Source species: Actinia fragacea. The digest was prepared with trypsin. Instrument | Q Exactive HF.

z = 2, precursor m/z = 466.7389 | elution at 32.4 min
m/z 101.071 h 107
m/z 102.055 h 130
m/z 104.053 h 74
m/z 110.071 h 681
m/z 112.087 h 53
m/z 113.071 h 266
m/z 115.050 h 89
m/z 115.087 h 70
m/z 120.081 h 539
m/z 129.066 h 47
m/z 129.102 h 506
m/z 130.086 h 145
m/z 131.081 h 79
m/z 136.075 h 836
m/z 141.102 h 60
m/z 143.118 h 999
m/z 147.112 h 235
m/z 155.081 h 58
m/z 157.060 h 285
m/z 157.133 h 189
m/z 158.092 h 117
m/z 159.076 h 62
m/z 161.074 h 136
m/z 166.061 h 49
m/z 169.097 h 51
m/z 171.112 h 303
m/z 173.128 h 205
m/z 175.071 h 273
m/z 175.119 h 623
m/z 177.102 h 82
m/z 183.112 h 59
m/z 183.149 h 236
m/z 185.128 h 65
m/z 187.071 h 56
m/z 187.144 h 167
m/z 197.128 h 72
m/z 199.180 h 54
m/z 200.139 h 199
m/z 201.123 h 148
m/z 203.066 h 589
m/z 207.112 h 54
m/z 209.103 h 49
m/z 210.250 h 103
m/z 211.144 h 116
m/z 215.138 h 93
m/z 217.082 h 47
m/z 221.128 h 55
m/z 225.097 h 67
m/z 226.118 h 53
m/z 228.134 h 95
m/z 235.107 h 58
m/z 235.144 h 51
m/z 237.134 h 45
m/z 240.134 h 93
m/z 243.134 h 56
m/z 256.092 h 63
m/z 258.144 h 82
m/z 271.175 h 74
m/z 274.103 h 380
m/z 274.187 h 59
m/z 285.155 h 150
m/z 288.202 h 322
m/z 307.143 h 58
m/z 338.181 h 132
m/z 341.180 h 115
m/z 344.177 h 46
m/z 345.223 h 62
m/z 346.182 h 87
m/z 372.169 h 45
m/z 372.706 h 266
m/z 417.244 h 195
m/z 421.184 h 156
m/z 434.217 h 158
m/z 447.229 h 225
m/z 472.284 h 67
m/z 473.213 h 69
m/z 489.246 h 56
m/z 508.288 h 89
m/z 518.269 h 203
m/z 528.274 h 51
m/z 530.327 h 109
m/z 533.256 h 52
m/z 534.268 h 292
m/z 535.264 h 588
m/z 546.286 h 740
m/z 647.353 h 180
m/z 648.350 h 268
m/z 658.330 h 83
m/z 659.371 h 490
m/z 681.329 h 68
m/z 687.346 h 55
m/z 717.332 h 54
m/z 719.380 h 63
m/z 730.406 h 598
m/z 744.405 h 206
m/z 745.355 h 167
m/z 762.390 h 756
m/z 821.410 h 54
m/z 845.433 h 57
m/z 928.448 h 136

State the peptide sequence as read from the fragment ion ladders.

Precursor m/z = 466.7389, charge = 2+, neutral mass = 931.463 Da.

For the y series, read from the C-terminus and start from water plus a proton (19.018):
y1 175.119: +156.101 = R
y2 288.202: +113.083 = L/I
y3 417.244: +129.042 = E
y4 546.286: +129.042 = E
y5 659.371: +113.085 = L/I
y6 730.406: +71.035 = A
y7 845.433: +115.027 = D
From the last y ion to the intact peptide (MH+): 87.04 = S

b series, N-terminal residue first, counted from a proton (1.007):
b2 203.066: +202.059 = tentatively A + M, or D + S, order unknown
b3 274.103: +71.037 = A

Answer: the peptide is SDALEELR, with calculated mass 931.461 Da. Telling L from I takes more than these masses.

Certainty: 0.99
Ions assigned: 546.286 y4 | 175.119 y1 | 730.406 y6 | 203.066 b2 | 659.371 y5 | 274.103 b3 | 288.202 y2 | 175.071 a2 | 417.244 y3 | 102.055 E immonium | 158.092 y1-NH3 | 271.175 y2-NH3 | 256.092 b3-H2O | 845.433 y7 | 112.087 R-NH3 immonium | 528.274 y4-H2O